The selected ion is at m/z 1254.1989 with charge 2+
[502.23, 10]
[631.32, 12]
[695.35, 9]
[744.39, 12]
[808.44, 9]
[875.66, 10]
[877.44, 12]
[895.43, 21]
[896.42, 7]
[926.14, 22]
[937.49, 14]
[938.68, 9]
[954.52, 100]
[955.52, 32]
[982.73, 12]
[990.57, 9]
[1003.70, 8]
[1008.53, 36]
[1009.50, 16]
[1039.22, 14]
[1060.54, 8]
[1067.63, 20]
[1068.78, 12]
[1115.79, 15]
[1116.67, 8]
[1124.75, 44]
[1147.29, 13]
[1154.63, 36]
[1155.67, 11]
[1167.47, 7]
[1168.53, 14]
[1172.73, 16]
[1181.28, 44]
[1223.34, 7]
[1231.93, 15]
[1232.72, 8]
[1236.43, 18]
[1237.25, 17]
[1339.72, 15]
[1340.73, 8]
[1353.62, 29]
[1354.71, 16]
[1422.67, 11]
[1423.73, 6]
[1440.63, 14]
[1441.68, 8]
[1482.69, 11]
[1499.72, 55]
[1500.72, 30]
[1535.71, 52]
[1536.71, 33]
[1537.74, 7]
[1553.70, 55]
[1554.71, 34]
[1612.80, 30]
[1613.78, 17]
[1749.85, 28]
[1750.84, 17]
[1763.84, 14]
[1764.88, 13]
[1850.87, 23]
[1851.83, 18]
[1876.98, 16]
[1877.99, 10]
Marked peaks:
502.23,y4+
631.32,y5+ +E
744.39,y6+ +L
954.52,y8+ +PL
1067.63,y9+ +L
1154.63,y10+ +S
1339.72,y11+ +K(+57.02)
1499.72,y12+ +C(+57.02)
1612.80,y13+ +I
1749.85,y14+ +H
875.66,y14++
1850.87,y15+ +T
926.14,y15++
982.73,y16++ +I
1039.22,y17++ +L
1147.29,y19++ +SE
895.43,b8+
1008.53,b9+ +I
1168.53,b10+ +C(+57.02)
1353.62,b11+ +K(+57.02)
1440.63,b12+ +S
1553.70,b13+ +L
1763.84,b15+ +PL
1876.98,b16+ +L
1003.70,b17++ +E
1060.54,b18++ +N
1124.75,b19++ +Q
1181.28,b20++ +I
937.49,y8-NH3+
1482.69,y12-NH3+
877.44,b8-H2O+
990.57,b9-H2O+
1422.67,b12-H2O+
1535.71,b13-H2O+
896.42,b8+ isotope
938.68,y8-NH3+ isotope
955.52,y8+ isotope
1009.50,b9+ isotope
1068.78,y9+ isotope
1155.67,y10+ isotope
1340.73,y11+ isotope
1354.71,b11+ isotope
1441.68,b12+ isotope
1500.72,y12+ isotope
1536.71,b13-H2O+ isotope
1554.71,b13+ isotope
1613.78,y13+ isotope
1750.84,y14+ isotope
1764.88,b15+ isotope
1851.83,y15+ isotope
1877.99,b16+ isotope
Best match: LTSELITHIC(+57.02)K(+57.02)SLPLLENQIK (0.90)
PTMs: carbamidomethylation on C10 and carbamidomethylation on K11
Elemental formula: C111H191N29O34S
Theoretical neutral mass: 2506.3829 Da
Matched intensity: 89%
Bond coverage: 17 of 20
Protein match: Interferon-induced GTP-binding protein Mx1 (MX1, P20591)
Location: 327-347
Organism: Homo sapiens
Measured neutral mass: 2506.383 Da

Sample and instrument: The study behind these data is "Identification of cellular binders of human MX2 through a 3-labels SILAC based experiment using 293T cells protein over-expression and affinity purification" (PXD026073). The sample is from Homo sapiens. Conditions of this sample: strain: 293T; material: cell lysate; extract: streptavidin affinity purification. Digestion enzyme: trypsin. The instrument was LTQ Orbitrap Velos. Expect fragment mass errors of up to 0.5 m/z.